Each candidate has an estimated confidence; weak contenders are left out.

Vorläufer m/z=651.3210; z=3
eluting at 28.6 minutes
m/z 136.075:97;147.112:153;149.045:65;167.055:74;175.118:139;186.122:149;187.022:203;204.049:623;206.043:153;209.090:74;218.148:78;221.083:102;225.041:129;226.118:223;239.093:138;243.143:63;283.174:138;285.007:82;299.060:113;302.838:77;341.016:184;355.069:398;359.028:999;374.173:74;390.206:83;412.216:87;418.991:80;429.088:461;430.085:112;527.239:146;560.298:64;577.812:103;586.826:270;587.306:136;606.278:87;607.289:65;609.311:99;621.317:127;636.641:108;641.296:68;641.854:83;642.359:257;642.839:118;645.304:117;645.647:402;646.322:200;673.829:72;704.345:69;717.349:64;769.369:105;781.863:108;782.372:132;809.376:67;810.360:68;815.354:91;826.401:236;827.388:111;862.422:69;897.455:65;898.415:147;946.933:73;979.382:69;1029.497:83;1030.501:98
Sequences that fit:
* RSYLTPVRDEESESQR, fairly confident, 90%
Molecular formula: C80H130N26O31
Calculated mass: 1950.9395 Da
Intensity explained: 16%
Bond coverage: 7 of 15
Precursor neutral mass: 1950.941 Da
Identified fragments: 136.075 [Y immonium], 175.118 [y1], 390.206 [y3], 606.278 [y5], 609.311 [b10²⁺], 645.304 [precursor-H2O³⁺], 645.647 [precursor-NH3³⁺], 673.829 [b11²⁺], 717.349 [b12²⁺], 781.863 [b13²⁺], 898.415 [y15²⁺], 979.382 [y8]

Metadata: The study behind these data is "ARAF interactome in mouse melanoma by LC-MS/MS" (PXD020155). Sample from Mus musculus. Digestion: trypsin. The instrument was Q Exactive HF-X, and the fragmentation method was HCD.